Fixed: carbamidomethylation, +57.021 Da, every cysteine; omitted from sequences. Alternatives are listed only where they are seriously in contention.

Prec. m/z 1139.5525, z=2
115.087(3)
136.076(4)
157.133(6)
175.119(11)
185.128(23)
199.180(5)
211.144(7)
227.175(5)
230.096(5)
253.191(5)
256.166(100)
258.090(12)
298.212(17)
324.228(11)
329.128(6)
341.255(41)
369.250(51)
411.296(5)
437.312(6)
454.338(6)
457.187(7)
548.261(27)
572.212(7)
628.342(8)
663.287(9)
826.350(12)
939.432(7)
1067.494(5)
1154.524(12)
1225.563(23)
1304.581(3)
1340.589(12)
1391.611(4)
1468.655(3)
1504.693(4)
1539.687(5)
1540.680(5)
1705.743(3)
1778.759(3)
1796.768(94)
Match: LAALIPCAQDASQLYDCNVR
Confidence: 0.85
Runners-up: LAALIPCAQDASQIYDCNVR (confidence 0.15)
Mass alone cannot separate the I and L versions.
Mods: only the fixed ones
Molecular formula: C96H156N28O32S2
Precursor mass error: +1.0 ppm
Explained intensity: 92%
Peaks accounted for for the leading candidate: {"136.076": "imm. Y", "157.133": "a2", "175.119": "y1", "185.128": "b2", "199.180": "internal LI-CO", "211.144": "internal IP", "227.175": "internal LI", "230.096": "internal PC-CO", "256.166": "b3", "258.090": "internal PC", "298.212": "internal ALI", "324.228": "internal LIP", "329.128": "internal PCA", "341.255": "a4", "369.250": "b4", "457.187": "internal PCAQ", "548.261": "y4", "572.212": "internal PCAQD", "663.287": "y5", "826.350": "y6", "939.432": "y7", "1067.494": "y8", "1154.524": "y9", "1225.563": "y10", "1340.589": "y11", "1468.655": "y12", "1539.687": "y13", "1540.680": "y13 isotope", "1778.759": "y15-H2O", "1796.768": "y15"}

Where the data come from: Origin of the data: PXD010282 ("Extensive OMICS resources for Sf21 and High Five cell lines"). The study covers Spodoptera frugiperda and Trichoplusia ni. Experimental condition: strain: Sf21; material: cells; extract: tryptic peptides, high pH reversed-phase prefractionated; method: MaxQuant Andromeda peak list, HCD FTMS. The proteins underwent trypsin digestion. Multiply charged fragments may be listed at their singly charged m/z, since the data were charge-deconvoluted.